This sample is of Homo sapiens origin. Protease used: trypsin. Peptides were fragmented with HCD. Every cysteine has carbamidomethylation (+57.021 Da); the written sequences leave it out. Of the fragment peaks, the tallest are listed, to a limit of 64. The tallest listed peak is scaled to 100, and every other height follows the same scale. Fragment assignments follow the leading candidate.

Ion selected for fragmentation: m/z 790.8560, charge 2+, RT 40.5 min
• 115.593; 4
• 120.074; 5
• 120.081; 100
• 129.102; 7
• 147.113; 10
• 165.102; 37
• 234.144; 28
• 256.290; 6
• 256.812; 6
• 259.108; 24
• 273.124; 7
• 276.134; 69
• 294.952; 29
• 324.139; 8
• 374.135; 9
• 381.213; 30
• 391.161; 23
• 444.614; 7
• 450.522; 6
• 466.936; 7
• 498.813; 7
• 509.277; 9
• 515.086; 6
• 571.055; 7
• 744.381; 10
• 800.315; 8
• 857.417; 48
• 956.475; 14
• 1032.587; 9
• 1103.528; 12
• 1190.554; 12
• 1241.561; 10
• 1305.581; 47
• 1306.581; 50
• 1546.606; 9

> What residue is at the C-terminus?
Residue: lysine (K).

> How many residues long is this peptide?
Residues: 13.

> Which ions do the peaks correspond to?
- 147.113: y1 +K
- 234.144: y2 +S
- 381.213: y3 +F
- 509.277: y4 +Q
- 857.417: y7 +NSF
- 956.475: y8 +V
- 1103.528: y9 +M[+15.9949]
- 1190.554: y10 +S
- 1305.581: y11 +D
- 276.134: b2 +FQ
- 391.161: b3 +D
- 129.102: y1-18
- 259.108: b2-17
- 374.135: b3-17
- 120.081: imm. F
- 1306.581: y11 M+1

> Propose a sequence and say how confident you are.
FQDSM[+15.9949]VNSFQFSK
Estimated confidence: firm
Other contenders: nothing close